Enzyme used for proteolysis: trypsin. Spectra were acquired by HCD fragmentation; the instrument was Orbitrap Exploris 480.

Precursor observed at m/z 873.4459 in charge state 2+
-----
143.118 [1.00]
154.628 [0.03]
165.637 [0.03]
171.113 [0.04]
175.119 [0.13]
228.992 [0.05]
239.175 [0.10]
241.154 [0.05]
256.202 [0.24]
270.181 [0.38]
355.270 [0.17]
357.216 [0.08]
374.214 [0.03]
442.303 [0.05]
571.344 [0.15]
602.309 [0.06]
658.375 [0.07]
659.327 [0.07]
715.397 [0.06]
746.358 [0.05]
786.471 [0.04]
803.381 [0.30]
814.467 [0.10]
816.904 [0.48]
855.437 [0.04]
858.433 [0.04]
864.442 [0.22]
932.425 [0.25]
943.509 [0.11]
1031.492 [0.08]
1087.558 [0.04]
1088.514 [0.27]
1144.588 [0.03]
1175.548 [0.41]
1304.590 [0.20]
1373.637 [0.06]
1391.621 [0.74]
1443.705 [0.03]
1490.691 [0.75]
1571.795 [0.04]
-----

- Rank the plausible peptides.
  IK(+14.02)VSESGVEGSGPMAQR
How sure: 0.90
Alternatives: none in contention

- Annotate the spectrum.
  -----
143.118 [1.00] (n/a)
154.628 [0.03] (n/a)
165.637 [0.03] (n/a)
171.113 [0.04] (n/a)
175.119 [0.13] (y1)
228.992 [0.05] (n/a)
239.175 [0.10] (b2-NH3)
241.154 [0.05] (n/a)
256.202 [0.24] (b2)
270.181 [0.38] (n/a)
355.270 [0.17] (b3)
357.216 [0.08] (n/a)
374.214 [0.03] (y3)
442.303 [0.05] (b4)
571.344 [0.15] (b5)
602.309 [0.06] (y5)
658.375 [0.07] (b6)
659.327 [0.07] (y6)
715.397 [0.06] (b7)
746.358 [0.05] (y7)
786.471 [0.04] (a8)
803.381 [0.30] (y8)
814.467 [0.10] (b8)
816.904 [0.48] (y16(2+))
855.437 [0.04] (n/a)
858.433 [0.04] (n/a)
864.442 [0.22] (precursor-H2O(2+))
932.425 [0.25] (y9)
943.509 [0.11] (b9)
1031.492 [0.08] (y10)
1087.558 [0.04] (b11)
1088.514 [0.27] (y11)
1144.588 [0.03] (b12)
1175.548 [0.41] (y12)
1304.590 [0.20] (y13)
1373.637 [0.06] (n/a)
1391.621 [0.74] (y14)
1443.705 [0.03] (b15)
1490.691 [0.75] (y15)
1571.795 [0.04] (n/a)
-----

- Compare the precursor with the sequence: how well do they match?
  Referenced to the computed m/z of 873.4462, the error is -0.3 ppm.

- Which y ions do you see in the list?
  y1, y3, y5, y6, y7, y8, y9, y10, y11, y12, y13, y14, y15 and y16.